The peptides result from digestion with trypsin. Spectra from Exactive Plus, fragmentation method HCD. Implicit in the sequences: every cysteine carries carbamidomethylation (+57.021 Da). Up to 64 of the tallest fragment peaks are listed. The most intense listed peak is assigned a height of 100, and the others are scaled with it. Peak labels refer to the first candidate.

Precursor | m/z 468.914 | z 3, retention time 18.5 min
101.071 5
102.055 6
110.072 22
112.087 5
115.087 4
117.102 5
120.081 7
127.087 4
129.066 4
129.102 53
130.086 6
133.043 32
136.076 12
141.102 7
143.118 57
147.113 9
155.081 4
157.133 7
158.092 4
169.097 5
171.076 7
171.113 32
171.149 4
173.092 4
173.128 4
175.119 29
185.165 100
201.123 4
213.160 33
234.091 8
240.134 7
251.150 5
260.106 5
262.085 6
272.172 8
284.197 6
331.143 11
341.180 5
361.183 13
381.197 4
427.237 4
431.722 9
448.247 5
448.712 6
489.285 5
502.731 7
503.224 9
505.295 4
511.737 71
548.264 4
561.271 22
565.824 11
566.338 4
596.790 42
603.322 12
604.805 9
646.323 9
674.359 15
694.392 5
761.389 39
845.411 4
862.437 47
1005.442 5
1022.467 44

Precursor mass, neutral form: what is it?
By the relation M = (m/z − 1.00728) × 3, M is 1403.720 Da.

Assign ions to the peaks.
ion	m/z
y1 +R	175.119
y3 +GE	361.183
y5 +NK	603.322
y6 +A	674.359
y7 +S	761.389
y7^2	381.197
y8 +T	862.437
y8^2	431.722
y9 +C	1022.467
y9^2	511.737
y10^2 +V	561.271
y11^2 +A	596.790
y12^2 +V	646.323
b2 +IV	213.160
b3 +A	284.197
y1-NH3	158.092
y8-NH3	845.411
y9-NH3	1005.442
y9-H2O^2	502.731
y9-NH3^2	503.224
a2	185.165
internal VA-CO	143.118
internal VA	171.113
internal CT-CO	234.091
internal VC	260.106
internal CT	262.085
internal AVC	331.143
imm(E)	102.055
imm(R-NH3)	112.087
imm(C(cam))	133.043

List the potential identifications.
#1 IVAVCTSANKGER: 0.99

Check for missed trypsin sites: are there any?
1; cleavage was missed after K10.

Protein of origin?
MOSC (Moth_2133, Q2RGL4), residues 4 to 16 (other genes whose proteins hold it: 2).

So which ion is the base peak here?
Ion: a2. m/z: 185.165. Corresponds to the first 2 residues (IV), charge 1+, minus CO.